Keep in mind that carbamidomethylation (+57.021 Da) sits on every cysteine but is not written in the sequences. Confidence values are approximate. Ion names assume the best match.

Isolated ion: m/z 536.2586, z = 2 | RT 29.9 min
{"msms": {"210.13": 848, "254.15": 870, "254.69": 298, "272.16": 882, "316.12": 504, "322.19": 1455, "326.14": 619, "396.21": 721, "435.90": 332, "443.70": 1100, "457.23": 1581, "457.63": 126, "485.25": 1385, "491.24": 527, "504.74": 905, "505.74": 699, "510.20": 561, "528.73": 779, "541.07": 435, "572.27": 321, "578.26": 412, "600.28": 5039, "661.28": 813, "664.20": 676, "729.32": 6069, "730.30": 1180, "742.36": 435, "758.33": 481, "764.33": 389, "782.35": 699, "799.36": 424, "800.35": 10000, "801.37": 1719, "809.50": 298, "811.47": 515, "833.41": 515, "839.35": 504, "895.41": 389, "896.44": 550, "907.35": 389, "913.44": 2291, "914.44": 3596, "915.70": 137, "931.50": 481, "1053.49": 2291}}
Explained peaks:
y2: 322.19
y3: 485.25
y4: 600.28
y5: 729.32
y6: 800.35
y7: 913.44
y7++: 457.23
b3: 272.16
y6-H2O: 782.35
b3-H2O: 254.15
internal AEN[+0.9840]: 316.12
Suggested sequence: GTLAEN[+0.9840]YFR (confident, 99%)
Chemical formula: C48H70N12O16 | Error: -0.6 ppm | Share of listed intensity explained: 56% | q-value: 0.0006 | Source protein: TonB dependent receptor (CCNA_02743, A0A0H3C9W4) | Protein positions: 114-122 | Organism: Caulobacter vibrioides | Measured neutral mass: 1070.503 Da | Residues the ladder does not order: G1-T2, F8-R9

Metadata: The sample was sourced from Caulobacter vibrioides NA1000. The sample: strain: NA1000; medium: PYE. The protein sample was treated with trypsin for digestion. Source instrument: timsTOF Pro.